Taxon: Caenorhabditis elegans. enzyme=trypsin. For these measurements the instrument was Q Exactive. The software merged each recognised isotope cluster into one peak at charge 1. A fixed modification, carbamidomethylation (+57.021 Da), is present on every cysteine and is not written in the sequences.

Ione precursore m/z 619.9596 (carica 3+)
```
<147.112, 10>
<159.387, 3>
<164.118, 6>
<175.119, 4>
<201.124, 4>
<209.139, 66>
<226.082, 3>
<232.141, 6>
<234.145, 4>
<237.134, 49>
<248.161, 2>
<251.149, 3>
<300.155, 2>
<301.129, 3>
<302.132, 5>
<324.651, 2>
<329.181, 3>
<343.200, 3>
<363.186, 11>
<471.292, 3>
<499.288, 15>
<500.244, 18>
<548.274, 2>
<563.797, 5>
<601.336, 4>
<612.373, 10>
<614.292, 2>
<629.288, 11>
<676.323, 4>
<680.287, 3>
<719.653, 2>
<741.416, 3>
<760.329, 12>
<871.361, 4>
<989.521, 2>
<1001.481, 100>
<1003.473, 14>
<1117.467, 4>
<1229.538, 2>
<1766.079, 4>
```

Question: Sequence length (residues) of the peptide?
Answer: Residue count: 16.

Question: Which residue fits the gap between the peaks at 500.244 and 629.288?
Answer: Gap: 129.044 | Match: glutamate (E) | Residue mass: 129.043

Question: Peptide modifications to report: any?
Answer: No, nothing to report.

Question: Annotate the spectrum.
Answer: 147.112 = y1 | 363.186 = y3 | 500.244 = y4 | 629.288 = y5 | 760.329 = y6 | 1117.467 = y9 | 680.287 = y11^2 | 329.181 = b3 | 499.288 = b5 | 612.373 = b6 | 741.416 = b7 | 871.361 = y7-NH3 | 471.292 = a5 | 614.292 = precursor-NH3^3 | 300.155 = int(EGI)

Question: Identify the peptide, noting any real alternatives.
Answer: KAEGILENDQMEHSEK
Probability correct: 0.99

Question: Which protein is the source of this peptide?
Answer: Putative rRNA methyltransferase (CELE_H06I04.3, Q9N5N9), residues 727 to 742.

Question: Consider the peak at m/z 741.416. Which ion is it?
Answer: The peak at m/z 741.416 comes from b7, that is, the first 7 residues (KAEGILE), charge 1+.